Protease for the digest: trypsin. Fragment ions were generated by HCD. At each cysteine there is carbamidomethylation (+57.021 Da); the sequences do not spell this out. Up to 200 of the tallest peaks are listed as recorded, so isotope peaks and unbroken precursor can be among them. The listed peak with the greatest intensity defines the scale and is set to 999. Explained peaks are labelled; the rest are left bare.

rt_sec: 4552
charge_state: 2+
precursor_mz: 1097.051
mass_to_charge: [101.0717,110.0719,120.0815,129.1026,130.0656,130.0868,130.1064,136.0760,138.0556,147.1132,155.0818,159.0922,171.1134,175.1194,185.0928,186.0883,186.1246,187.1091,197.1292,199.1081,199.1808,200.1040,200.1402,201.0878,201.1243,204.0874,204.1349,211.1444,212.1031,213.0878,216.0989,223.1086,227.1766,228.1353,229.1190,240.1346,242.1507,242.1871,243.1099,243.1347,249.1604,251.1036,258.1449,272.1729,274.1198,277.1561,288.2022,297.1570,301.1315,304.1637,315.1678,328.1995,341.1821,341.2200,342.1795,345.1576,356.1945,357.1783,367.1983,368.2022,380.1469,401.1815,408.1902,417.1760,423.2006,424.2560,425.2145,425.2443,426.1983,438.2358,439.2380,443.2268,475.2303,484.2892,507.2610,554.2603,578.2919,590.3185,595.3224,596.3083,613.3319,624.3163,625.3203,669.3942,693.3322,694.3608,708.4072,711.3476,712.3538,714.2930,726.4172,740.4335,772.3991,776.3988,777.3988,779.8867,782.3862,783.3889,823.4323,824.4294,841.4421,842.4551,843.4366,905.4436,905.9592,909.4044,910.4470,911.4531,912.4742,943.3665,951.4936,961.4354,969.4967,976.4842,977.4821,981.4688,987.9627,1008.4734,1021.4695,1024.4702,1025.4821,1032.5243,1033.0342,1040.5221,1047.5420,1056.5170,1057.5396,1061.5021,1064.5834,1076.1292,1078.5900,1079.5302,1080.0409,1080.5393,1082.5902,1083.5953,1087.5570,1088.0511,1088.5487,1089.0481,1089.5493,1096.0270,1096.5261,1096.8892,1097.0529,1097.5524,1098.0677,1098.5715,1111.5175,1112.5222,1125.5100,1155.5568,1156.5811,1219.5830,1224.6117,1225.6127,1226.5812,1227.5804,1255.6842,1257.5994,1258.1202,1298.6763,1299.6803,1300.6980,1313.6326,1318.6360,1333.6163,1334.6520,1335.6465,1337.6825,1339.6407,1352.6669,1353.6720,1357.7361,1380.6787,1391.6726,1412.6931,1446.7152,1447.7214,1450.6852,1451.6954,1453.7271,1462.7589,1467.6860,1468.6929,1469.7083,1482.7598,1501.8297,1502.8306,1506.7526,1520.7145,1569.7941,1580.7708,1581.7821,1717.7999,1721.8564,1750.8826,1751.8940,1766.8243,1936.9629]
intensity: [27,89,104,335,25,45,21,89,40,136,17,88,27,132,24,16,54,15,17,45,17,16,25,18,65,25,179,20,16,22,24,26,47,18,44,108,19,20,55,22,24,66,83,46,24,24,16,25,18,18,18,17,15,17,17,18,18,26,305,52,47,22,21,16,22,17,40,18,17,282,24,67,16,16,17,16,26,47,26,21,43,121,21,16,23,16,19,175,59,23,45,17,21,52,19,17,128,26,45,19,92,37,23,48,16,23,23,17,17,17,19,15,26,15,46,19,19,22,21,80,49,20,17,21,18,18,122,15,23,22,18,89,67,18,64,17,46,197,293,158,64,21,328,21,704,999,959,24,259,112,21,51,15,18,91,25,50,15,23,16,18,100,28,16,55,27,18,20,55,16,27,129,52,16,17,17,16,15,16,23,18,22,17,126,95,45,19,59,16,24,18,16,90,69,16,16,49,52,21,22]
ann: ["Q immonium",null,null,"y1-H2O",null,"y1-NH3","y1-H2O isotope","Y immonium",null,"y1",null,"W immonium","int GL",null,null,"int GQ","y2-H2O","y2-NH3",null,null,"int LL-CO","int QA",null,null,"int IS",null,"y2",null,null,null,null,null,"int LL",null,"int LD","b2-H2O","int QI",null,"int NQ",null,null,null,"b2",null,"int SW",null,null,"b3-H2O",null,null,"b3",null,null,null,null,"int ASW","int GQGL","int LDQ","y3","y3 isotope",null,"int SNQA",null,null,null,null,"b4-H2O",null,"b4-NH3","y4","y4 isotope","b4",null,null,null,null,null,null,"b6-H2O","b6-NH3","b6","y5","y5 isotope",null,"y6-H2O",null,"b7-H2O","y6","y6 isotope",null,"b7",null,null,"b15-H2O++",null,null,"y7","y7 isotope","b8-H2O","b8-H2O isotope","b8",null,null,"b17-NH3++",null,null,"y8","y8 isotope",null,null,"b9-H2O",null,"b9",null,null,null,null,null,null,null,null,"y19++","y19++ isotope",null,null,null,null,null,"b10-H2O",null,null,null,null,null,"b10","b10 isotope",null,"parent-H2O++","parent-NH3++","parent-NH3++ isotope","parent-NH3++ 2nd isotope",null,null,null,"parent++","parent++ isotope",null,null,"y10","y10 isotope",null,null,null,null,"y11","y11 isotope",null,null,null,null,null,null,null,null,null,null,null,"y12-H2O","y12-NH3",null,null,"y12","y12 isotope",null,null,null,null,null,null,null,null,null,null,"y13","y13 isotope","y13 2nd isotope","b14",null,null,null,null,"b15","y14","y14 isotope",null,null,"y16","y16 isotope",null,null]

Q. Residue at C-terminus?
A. K, that is, lysine.

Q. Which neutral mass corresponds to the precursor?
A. 2192.087 Da, where the mass equals 2 times (m/z − 1.00728).

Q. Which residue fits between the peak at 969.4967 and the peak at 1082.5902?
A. The gap amounts to 113.0935; the matching residue is leucine or isoleucine (L/I) at residue mass 113.0841.

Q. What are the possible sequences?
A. EKGQGLLDQISNQASWAYGK (prob. 99%)

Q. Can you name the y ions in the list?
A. y1, y2, y3, y4, y5, y6, y7, y8, y10, y11, y12, y13, y14, y16 and y19.

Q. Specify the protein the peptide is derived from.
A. SEC14 domain and spectrin repeat-containing protein 1 (SESTD1, Q86VW0), residues 436 to 455.

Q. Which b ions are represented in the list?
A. b2, b3, b4, b6, b7, b8, b9, b10, b14 and b15.

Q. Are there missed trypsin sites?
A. It contains 1, located after K2.